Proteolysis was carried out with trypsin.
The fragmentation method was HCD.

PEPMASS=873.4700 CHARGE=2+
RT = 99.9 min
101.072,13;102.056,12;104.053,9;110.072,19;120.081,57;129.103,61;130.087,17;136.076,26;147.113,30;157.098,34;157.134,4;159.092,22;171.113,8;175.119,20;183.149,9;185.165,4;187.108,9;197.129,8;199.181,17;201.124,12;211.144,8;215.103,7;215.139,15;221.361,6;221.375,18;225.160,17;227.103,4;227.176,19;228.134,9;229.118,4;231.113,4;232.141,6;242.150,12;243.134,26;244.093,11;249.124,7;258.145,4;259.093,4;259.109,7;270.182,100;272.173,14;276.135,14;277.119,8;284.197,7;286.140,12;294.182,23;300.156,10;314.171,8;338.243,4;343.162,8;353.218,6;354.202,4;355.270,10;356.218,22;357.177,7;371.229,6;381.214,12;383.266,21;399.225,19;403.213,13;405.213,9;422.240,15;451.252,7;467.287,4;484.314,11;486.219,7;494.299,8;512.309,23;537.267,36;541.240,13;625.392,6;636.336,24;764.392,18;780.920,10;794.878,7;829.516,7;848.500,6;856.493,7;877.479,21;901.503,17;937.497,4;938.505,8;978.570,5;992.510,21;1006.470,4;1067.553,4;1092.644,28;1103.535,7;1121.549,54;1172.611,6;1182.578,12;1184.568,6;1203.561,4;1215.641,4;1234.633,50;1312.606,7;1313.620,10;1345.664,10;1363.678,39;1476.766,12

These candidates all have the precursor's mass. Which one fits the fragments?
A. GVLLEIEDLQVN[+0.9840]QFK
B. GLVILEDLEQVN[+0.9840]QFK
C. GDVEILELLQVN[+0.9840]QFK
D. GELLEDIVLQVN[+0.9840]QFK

A, namely GVLLEIEDLQVN[+0.9840]QFK. The number of matched b and y ions is 17 for A, 13 for B, 7 for C and 8 for D.

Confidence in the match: 98%
Matched peaks:
  101.072 imm. Q
  102.056 imm. E
  120.081 imm. F
  129.103 a2
  130.087 y1-NH3
  147.113 y1
  157.098 b2
  187.108 internal VN[+0.9840]-CO
  199.181 internal LL-CO
  201.124 internal DL-CO
  215.103 internal VN[+0.9840]
  215.139 internal LE-CO
  227.176 internal LL
  228.134 internal QV
  229.118 internal DL
  242.150 internal LQ
  243.134 internal LE
  244.093 internal N[+0.9840]Q
  270.182 b3
  276.135 internal QF
  294.182 y2
  343.162 internal QVN[+0.9840]
  355.270 a4
  356.218 internal LLE
  357.177 internal DLQ
  383.266 b4
  405.213 y3-NH3
  422.240 y3
  484.314 a5
  486.219 internal EDLQ
  494.299 b5-H2O
  512.309 b5
  537.267 y4
  625.392 b6
  636.336 y5
  764.392 y6
  877.479 y7
  992.510 y8
  1103.535 y9-H2O
  1121.549 y9
  1234.633 y10
  1345.664 y11-H2O
  1363.678 y11
  1476.766 y12